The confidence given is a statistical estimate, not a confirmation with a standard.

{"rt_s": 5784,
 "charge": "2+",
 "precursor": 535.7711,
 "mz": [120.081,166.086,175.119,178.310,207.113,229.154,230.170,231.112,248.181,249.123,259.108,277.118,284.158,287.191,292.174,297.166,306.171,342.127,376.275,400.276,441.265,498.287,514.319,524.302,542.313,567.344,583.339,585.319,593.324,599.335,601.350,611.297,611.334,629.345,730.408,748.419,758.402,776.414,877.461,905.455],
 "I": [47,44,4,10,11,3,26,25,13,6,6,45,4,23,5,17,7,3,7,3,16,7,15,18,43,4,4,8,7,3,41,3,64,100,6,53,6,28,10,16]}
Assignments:
120.081 imm F
166.086 y1
230.170 intact tag
277.118 y2-H2O
287.191 b1
441.265 b3
514.319 a4
524.302 b4-H2O
542.313 b4
601.350 a5
611.334 b5-H2O
629.345 b5
748.419 a6
758.402 b6-H2O
776.414 b6
877.461 a7
905.455 b7
Proposed sequence: [TMT6plex]-GPGTSFEF - 99%
Modifications: a TMT 6/10/11-plex tag on the N-terminus
Calculated mass: 1069.5283 Da
Organism: Mus musculus
Precursor neutral mass: 1069.528 Da
Stretches of unproven order: P2-G3

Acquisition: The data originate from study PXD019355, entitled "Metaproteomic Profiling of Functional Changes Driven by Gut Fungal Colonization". The sample was sourced from Mus musculus. Recorded for this sample: material: jejunal tissue. Cleavage enzyme: trypsin. Instrument and fragmentation method: Orbitrap Fusion Lumos, HCD.